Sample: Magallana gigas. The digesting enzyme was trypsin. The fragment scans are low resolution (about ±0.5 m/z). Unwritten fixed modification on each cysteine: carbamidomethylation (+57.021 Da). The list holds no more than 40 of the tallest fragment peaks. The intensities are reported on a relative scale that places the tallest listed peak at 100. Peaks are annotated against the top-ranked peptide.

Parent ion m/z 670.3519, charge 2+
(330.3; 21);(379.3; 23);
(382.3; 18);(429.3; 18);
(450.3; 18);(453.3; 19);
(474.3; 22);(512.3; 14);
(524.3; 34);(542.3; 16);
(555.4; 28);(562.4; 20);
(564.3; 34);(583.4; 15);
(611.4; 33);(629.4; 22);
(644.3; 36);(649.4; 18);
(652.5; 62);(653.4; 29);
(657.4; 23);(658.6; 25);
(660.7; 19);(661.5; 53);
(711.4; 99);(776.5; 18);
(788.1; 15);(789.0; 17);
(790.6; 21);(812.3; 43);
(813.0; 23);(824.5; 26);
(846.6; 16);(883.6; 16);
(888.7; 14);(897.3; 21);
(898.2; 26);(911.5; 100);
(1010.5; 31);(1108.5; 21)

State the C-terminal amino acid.
Arginine (R).

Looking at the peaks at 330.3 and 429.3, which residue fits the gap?
The distance between the peaks is 99.0, which fits the residue mass of valine (V), 99.1.

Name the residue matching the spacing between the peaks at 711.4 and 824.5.
A gap of 113.1 fits leucine or isoleucine (L/I), residue mass 113.1.

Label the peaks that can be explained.
- 379.3: y3
- 450.3: y4
- 564.3: y5
- 711.4: y6
- 824.5: y7
- 911.5: y8
- 1010.5: y9
- 562.4: y10²⁺
- 330.3: b3
- 429.3: b4
- 629.4: b6
- 776.5: b7
- 1108.5: b10
- 611.4: b6-H2O
- 661.5: precursor-H2O²⁺

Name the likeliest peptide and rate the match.
  SEIVSLFNAFGR	confident

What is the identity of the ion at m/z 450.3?
The ion observed at m/z 450.3 is y4. It represents the last 4 residues (AFGR), charge 1+.